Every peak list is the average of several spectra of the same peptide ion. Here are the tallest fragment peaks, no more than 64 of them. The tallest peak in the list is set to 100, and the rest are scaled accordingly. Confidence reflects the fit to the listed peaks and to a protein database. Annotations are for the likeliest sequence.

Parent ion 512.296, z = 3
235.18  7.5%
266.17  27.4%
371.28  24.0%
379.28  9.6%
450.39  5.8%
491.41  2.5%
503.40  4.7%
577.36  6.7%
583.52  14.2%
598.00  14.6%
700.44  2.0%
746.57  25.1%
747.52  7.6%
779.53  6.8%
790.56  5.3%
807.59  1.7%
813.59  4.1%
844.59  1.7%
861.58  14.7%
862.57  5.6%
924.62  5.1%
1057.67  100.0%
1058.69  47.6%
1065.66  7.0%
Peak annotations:
mz,ion
371.28,y3
583.52,y5
746.57,y6
861.58,y7
1057.67,y9
598.00,y10(2+)
1065.66,b10
450.39,a5
924.62,a9
747.52,y6+i
862.57,y7+i
1058.69,y9+i
Proposed sequence: VLGAHPVDYLVVPR - 0.99
Modified residues: none | Share of listed intensity explained: 77% | Order not shown by the fragments: V1-A4, P6-V7, V12-R14

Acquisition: The sample is from Zea mays. For these spectra the fragmentation method was HCD. Fragment tolerance: 0.5 m/z.